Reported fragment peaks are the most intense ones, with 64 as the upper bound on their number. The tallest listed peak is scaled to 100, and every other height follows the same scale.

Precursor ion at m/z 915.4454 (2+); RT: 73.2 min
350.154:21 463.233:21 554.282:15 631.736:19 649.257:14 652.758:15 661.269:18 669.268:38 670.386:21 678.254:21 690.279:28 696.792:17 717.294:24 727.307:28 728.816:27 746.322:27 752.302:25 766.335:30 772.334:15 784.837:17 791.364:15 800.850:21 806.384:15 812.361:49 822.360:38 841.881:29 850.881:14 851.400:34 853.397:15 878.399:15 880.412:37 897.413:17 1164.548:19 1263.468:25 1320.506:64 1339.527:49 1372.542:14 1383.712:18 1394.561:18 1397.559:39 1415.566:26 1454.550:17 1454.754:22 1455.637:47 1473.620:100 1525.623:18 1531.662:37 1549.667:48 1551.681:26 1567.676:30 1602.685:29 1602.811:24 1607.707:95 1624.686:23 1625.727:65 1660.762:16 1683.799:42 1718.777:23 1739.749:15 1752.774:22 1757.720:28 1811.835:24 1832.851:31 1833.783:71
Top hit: YWLTC[+57.0215]FEEALDGVVK (60%)
Explained peaks: 350.15 = b2, 463.23 = b3, 1683.80 = b14

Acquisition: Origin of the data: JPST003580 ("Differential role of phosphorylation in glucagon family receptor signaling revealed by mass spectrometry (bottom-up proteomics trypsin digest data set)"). Sample organism: Homo sapiens. Sample conditions: strain: FreeStyle 293-F; material: cells; treatment: biotinylated GCGR antagonist; dose: 1 µM; time: 10 min. Proteins were digested with trypsin.